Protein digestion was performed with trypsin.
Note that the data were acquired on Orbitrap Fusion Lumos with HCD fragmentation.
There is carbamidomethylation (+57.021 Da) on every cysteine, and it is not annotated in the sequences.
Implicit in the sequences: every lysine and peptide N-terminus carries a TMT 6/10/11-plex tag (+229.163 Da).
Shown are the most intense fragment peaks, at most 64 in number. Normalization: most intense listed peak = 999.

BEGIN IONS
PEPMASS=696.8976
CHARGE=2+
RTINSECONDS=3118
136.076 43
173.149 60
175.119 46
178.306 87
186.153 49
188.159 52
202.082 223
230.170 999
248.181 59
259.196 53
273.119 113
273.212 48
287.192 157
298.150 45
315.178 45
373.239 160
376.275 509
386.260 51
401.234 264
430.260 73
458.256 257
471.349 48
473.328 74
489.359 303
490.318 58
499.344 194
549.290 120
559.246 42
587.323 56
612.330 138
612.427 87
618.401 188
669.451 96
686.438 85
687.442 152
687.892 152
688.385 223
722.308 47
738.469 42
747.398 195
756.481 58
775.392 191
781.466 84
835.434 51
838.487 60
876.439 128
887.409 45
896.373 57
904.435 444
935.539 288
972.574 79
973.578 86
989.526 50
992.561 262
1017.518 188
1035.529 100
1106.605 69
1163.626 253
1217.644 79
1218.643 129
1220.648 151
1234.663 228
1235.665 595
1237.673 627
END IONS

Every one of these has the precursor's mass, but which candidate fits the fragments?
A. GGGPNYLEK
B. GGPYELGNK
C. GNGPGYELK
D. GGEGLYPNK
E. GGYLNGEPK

Which one? C, GNGPGYELK. Matched b and y ions by option: 10 for A, 5 for B, 15 for C, 5 for D and 5 for E.

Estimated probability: 99%
Identified fragments: [(376.275, "y1"), (489.359, "y2"), (618.401, "y3"), (781.466, "y4"), (838.487, "y5"), (935.539, "y6"), (992.561, "y7"), (1106.605, "y8"), (287.192, "b1"), (401.234, "b2"), (458.256, "b3"), (612.330, "b5"), (775.392, "b6"), (904.435, "b7"), (1017.518, "b8"), (471.349, "y2-18"), (887.409, "b7-17"), (259.196, "a1"), (373.239, "a2"), (430.260, "a3"), (747.398, "a6"), (876.439, "a7"), (989.526, "a8"), (687.892, "precursor-18^2"), (688.385, "precursor-17^2"), (136.076, "immonium Y"), (230.170, "cleaved tag")]